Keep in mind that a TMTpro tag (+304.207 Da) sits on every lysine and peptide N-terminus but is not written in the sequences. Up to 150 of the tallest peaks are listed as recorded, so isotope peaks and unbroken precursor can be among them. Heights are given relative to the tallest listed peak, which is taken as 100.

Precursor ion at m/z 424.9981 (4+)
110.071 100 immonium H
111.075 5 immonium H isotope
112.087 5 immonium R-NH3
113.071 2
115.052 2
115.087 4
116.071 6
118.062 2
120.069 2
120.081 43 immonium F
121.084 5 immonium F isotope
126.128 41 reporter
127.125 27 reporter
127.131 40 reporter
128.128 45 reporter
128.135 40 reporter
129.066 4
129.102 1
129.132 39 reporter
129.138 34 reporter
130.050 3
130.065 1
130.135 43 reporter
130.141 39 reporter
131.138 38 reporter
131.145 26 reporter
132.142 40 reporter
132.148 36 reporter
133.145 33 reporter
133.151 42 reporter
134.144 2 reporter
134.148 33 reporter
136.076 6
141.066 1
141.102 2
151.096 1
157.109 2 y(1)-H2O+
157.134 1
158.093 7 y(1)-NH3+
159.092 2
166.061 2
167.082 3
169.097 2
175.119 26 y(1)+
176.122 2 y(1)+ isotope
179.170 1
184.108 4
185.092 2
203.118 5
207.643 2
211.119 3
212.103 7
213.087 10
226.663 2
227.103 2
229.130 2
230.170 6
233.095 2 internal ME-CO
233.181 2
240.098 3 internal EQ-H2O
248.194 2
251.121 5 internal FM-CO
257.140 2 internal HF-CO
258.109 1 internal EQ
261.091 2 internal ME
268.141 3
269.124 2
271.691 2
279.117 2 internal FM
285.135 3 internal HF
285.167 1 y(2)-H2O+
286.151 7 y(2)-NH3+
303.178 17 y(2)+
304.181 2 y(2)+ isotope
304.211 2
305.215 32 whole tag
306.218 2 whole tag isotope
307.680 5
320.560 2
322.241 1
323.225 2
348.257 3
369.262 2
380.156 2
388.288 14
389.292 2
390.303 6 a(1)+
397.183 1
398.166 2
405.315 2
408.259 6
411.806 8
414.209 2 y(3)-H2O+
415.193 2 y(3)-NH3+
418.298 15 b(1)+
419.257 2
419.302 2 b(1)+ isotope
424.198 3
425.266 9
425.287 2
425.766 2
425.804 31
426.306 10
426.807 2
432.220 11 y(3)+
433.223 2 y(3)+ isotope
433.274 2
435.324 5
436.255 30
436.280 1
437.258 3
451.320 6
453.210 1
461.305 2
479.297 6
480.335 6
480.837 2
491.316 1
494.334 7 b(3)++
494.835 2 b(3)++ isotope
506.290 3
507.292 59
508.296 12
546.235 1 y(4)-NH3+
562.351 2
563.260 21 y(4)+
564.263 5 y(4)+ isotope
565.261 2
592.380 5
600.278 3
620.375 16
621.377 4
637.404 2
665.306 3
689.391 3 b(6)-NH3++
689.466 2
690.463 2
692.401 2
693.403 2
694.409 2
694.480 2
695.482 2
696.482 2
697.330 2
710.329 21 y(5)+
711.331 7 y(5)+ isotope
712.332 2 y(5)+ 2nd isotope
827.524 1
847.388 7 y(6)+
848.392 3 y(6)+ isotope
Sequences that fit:
- LKHFMEQR, probability 99%
PTMs: only the fixed ones
Monoisotopic mass: 1695.9740 Da
Intensity explained: 71%
Backbone bonds with an ion: 7 of 7
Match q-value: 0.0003
Organism: Homo sapiens
Measured neutral mass: 1695.963 Da
Order taken from the database: none

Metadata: The material is from Homo sapiens. Proteins were proteolysed with trypsin. Spectra were acquired by HCD fragmentation; the instrument was Orbitrap Exploris 480.